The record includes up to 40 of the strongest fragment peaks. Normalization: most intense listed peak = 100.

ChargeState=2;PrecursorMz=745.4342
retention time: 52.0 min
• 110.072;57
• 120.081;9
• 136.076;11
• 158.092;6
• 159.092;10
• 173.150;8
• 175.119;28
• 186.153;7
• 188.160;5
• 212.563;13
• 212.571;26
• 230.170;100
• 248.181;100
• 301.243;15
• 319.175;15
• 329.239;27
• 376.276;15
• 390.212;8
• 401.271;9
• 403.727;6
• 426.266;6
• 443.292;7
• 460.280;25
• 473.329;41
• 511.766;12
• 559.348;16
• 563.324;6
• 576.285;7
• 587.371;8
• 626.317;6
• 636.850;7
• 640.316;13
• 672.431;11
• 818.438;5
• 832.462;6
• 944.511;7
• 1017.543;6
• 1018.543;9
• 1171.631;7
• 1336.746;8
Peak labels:
m/z 376.276: y1
m/z 473.329: y2
m/z 587.371: y3
m/z 818.438: y5
m/z 329.239: b1
m/z 460.280: b2
m/z 559.348: b3
m/z 672.431: b4
m/z 832.462: b5
m/z 1017.543: b7
m/z 301.243: a1
m/z 230.170: whole tag
Suggested sequence: [TMT6plex]-VMVIC[Carbamidomethyl]ANPK[TMT6plex]
Confidence: 99%
Modified residues: a TMT 6/10/11-plex tag on the N-terminus, carbamidomethylation on C5 and a TMT 6/10/11-plex tag on K9 | Formula: C60[13C]8H118N14[15N]2O16S2 | Monoisotopic mass: 1488.8562 Da | Precursor error: -1.6 ppm | Intensity explained: 40% | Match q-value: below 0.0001 | Protein's organism: Synechococcus elongatus

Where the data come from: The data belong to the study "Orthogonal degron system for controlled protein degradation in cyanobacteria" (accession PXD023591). Derived from Synechococcus elongatus PCC 7942 = FACHB-805. Sample conditions: strain: PCC 7942; method: TMT labelling, nanoLC-MS/MS Q Exactive HF-X, HCD DDA; mixed conditions: uninduced, 2 h induced, 4 h induced degron system (3 replicates each). The digestion used trypsin.